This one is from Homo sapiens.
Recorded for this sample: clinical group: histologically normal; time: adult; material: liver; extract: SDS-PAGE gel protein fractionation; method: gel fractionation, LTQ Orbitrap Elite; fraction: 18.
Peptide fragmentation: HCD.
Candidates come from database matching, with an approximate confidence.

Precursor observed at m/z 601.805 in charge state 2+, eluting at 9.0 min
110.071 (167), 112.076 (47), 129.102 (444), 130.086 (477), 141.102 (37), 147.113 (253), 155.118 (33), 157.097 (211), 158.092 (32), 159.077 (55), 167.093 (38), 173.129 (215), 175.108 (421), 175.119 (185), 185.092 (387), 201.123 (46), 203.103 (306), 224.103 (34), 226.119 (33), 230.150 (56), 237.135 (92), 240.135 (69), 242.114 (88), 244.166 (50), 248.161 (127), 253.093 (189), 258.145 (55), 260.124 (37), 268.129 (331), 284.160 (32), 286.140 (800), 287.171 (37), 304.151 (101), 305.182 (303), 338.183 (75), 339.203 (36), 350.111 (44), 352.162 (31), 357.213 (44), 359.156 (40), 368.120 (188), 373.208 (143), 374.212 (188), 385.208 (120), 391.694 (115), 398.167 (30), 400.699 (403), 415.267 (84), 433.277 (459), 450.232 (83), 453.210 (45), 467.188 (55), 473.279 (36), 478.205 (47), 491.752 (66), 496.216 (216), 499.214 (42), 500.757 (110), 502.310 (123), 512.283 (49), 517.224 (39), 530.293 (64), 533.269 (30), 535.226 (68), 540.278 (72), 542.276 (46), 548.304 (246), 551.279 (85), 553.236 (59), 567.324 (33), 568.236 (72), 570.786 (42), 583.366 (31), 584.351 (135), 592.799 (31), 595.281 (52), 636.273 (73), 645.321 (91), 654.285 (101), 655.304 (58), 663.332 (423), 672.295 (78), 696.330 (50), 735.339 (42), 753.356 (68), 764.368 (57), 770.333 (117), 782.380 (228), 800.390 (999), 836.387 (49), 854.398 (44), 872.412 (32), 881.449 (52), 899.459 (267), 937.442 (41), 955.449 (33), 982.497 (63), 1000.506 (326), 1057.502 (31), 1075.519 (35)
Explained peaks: 800.390 -> y7; 286.140 -> b3-H2O; 130.086 -> y1-NH3; 433.277 -> y4; 129.102 -> y1-H2O; 663.332 -> y6; 175.108 -> a2; 400.699 -> y7++; 185.092 -> b2-H2O; 1000.506 -> y9; 203.103 -> b2; 305.182 -> y3; 899.459 -> y8; 147.113 -> y1; 548.304 -> y5; 782.380 -> y7-H2O; 496.216 -> int(HDDK); 173.129 -> int(TV-CO); 253.093 -> int(HD); 368.120 -> int(HDD); 110.071 -> Imm-H; 248.161 -> y2; 385.208 -> b4-H2O; 770.333 -> b7; 391.694 -> y7-H2O++; 500.757 -> y9++; 304.151 -> b3; 237.135 -> int(VH); 645.321 -> y6-H2O; 551.279 -> y10++; 415.267 -> y4-H2O; 450.232 -> y8++; 338.183 -> int(TVH); 540.278 -> b5; 491.752 -> y9-H2O++; 530.293 -> y5-H2O; 982.497 -> y9-H2O; 655.304 -> b6; 230.150 -> y2-H2O; 467.188 -> int(VHDD); 159.077 -> int(GT); 881.449 -> y8-H2O; 512.283 -> a5; 542.276 -> y10-H2O++; 201.123 -> int(TV); 453.210 -> int(TVHD); 937.442 -> b9-H2O; 359.156 -> int(DDK); 287.171 -> y3-H2O; 955.449 -> b9; 592.799 -> parent-H2O++; 352.162 -> int(VHD)
Likeliest peptide: TTTVHDDKGTK
Certainty: confident, 99%
Mods: none; Share of listed intensity explained: 75%; Backbone bonds with an ion: 10 of 10; Measured neutral mass: 1201.595 Da; Order not fixed by the main ion series: none